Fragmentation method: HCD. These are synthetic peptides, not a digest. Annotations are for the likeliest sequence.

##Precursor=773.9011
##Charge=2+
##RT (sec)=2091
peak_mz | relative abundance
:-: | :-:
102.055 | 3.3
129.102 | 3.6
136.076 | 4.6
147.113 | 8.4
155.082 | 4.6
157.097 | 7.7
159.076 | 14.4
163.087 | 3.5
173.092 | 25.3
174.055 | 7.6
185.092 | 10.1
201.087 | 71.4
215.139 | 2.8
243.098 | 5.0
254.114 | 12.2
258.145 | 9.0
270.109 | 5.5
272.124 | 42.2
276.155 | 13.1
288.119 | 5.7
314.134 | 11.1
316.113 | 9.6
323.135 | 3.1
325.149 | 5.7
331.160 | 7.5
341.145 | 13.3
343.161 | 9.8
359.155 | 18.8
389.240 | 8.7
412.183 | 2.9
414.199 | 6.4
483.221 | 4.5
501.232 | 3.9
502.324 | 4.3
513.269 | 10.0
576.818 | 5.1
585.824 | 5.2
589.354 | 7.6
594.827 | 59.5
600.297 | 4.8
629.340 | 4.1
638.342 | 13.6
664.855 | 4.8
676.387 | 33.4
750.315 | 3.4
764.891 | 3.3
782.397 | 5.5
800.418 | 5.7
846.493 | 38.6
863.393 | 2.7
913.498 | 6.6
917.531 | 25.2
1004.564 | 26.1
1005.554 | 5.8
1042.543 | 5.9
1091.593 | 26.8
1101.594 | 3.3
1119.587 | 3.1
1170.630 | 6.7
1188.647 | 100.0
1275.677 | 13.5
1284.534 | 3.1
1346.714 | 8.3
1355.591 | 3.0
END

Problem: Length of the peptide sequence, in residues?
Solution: Its length is 16 residues.

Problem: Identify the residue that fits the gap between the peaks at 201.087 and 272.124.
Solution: A difference of 71.037 is observed; it matches alanine (A), residue mass 71.037.

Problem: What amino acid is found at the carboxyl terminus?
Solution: K, lysine.

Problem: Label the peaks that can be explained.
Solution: 147.113 (y1 +K), 276.155 (y2 +E), 389.240 (y3 +I), 502.324 (y4 +L), 589.354 (y5 +S), 676.387 (y6 +S), 846.493 (y8 +AV), 917.531 (y9 +A), 1004.564 (y10 +S), 1091.593 (y11 +S), 1188.647 (y12 +P), 594.827 (y12++), 1275.677 (y13 +S), 638.342 (y13++), 1346.714 (y14 +A), 201.087 (b2 +AE), 272.124 (b3 +A), 359.155 (b4 +S), 129.102 (y1-H2O), 258.145 (y2-H2O), 1170.630 (y12-H2O), 585.824 (y12-H2O++), 629.340 (y13-H2O++), 664.855 (y14-H2O++), 254.114 (b3-H2O), 341.145 (b4-H2O), 173.092 (a2), 331.160 (a4), 764.891 (precursor-H2O++), 157.097 (int(SP-CO)), 159.076 (int(AS)), 185.092 (int(SP)), 270.109 (int(EAS-H2O)), 288.119 (int(EAS)), 343.161 (int(ASPS)), 414.199 (int(PSSAA)), 513.269 (int(PSSAAV)), 102.055 (imm E)

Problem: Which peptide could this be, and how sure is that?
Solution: {"AEASPSSAAVSSLIEK": 0.99}